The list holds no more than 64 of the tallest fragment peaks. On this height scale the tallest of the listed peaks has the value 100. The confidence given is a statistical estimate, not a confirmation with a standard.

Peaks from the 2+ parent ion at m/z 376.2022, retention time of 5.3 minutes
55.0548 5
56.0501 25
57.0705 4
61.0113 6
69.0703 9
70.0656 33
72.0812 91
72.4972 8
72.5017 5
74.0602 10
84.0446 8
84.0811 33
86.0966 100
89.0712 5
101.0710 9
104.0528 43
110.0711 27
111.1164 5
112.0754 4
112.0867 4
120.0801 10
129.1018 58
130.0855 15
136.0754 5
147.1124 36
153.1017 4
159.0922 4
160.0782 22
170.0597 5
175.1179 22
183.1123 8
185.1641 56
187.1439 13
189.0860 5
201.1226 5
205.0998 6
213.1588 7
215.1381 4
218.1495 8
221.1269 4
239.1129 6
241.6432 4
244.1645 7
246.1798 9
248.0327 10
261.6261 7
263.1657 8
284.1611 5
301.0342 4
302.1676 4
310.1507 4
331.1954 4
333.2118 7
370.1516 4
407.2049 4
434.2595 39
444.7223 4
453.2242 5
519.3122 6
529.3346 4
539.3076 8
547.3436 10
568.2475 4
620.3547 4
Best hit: MTSTLAK, good
Elemental formula: C31H58N8O11S
Monoisotopic mass: 750.3946 Da
Share of listed intensity explained: 37%
Bonds covered: 4 of 6
Source protein: D-arabinose 5-phosphate isomerase (kdsD, A0A0K2GFH1)
Location: 146-152
Peak labels: 147.1124 y1; 218.1495 y2; 519.3122 y5; 620.3547 y6; 129.1018 y1-H2O; 130.0855 y1-NH3; 201.1226 y2-NH3; 302.1676 y6-NH3 2+; 205.0998 a2; 74.0602 immonium T; 84.0811 immonium K-NH3; 86.0966 immonium L/I; 104.0528 immonium M

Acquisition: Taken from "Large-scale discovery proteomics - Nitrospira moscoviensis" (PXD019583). The sample under study is from Nitrospira moscoviensis. The sample: run type: fraction series; strain: M-1; genome: NZ_CP011801.1; material: cells; medium: NOB mineral salts medium with nitrite; setting: membrane bioreactor, steady state; extract: soluble protein fraction, high pH reversed-phase fractionated; fraction: high pH fraction 3. The proteins were cleaved with trypsin. The instrument in this experiment was Q Exactive.